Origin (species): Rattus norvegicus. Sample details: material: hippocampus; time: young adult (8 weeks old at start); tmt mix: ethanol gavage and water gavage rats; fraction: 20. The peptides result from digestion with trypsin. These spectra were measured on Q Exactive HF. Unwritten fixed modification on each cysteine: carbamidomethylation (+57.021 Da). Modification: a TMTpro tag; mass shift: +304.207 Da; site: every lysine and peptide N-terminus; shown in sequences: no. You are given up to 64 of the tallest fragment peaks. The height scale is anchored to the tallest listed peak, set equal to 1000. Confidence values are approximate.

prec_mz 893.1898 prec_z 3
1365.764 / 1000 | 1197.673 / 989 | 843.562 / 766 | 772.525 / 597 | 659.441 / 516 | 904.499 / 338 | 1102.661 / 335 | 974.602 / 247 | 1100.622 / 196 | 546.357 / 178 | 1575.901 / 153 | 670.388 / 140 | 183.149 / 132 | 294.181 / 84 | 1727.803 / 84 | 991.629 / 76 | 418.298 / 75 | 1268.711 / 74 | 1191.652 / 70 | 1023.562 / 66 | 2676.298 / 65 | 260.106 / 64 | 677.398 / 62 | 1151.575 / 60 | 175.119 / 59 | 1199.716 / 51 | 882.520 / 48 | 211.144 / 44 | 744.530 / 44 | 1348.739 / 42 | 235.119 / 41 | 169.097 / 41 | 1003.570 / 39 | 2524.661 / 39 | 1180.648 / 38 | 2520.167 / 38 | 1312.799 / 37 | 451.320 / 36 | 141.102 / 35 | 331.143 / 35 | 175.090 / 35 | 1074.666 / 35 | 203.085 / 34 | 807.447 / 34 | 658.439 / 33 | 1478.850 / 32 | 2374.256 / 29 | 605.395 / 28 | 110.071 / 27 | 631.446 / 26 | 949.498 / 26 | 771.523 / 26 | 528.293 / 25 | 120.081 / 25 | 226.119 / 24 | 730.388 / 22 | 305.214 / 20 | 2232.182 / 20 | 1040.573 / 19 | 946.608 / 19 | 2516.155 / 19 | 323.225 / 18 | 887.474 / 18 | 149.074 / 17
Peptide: IQLIAMQPIPAPPVPHPVLADR
Conf.: almost certain
Elemental formula: C118[13C]7H206N30[15N]2O30S; Theoretical neutral mass: 2676.5474 Da; Error: +0.1 ppm; Intensity explained: 88%; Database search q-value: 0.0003; Neutral mass: 2676.548 Da
Peaks accounted for: Imm-H at 110.07, int PA-CO at 141.10, int PA at 169.10, int AM-CO at 175.09, y1 at 175.12, int PI-CO at 183.15, int AM at 203.09, int PI at 211.14, int QP at 226.12, int PH at 235.12, int MQ at 260.11, int PPV at 294.18, intact tag at 305.21, int AMQ at 331.14, b1 at 418.30, int PPVPH at 528.29, b2 at 546.36, a3 at 631.45, b3 at 659.44, y6 at 670.39, a4 at 744.53, b4 at 772.53, y7 at 807.45, b5 at 843.56, y8-NH3 at 887.47, y8 at 904.50, a6 at 946.61, b6 at 974.60, y9 at 1003.57, a7 at 1074.67, y10 at 1100.62, b7 at 1102.66, y11-NH3 at 1180.65, y11 at 1197.67, b8 at 1199.72, y12 at 1268.71, b9 at 1312.80, y13-NH3 at 1348.74, y13 at 1365.76, y14 at 1478.85, y15 at 1575.90